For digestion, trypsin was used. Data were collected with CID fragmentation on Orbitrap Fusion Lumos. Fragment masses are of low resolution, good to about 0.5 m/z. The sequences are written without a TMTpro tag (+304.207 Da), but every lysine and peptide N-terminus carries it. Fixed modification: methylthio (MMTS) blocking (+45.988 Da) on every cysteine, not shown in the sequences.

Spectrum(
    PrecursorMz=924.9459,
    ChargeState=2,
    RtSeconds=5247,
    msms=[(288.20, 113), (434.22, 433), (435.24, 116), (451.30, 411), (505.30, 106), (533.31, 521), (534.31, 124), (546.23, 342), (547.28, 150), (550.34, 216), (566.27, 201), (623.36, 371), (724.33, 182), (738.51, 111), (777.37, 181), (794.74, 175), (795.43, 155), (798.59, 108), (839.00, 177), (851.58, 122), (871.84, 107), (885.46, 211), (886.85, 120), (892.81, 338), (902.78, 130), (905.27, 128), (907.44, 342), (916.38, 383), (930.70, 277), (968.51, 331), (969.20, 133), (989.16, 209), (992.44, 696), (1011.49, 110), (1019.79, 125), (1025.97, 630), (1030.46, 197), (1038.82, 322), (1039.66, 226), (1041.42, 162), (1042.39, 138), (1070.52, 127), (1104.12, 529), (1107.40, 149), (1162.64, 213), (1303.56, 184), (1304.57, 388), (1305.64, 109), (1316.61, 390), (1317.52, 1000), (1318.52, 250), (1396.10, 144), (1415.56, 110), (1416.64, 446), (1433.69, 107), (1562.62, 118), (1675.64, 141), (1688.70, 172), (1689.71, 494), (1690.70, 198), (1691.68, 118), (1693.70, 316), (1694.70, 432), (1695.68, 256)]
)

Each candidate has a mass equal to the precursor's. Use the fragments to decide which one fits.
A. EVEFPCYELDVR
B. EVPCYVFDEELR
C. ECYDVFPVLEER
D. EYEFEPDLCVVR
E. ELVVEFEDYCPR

Answer: B
b and y ions matched: 5 for A, 10 for B, 6 for C, 2 for D and 4 for E.

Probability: 99%
Assigned peaks: 533.31 b2; 434.22 b1; 1316.61 y10; 916.38 p-18^2; 907.44 y7; 546.23 y4; 1303.56 b8; 1041.42 b6; 547.28 y4 isotope; 1070.52 y8; 534.31 b2 isotope; 435.24 b1 isotope; 288.20 y2; 1415.56 y11; 505.30 a2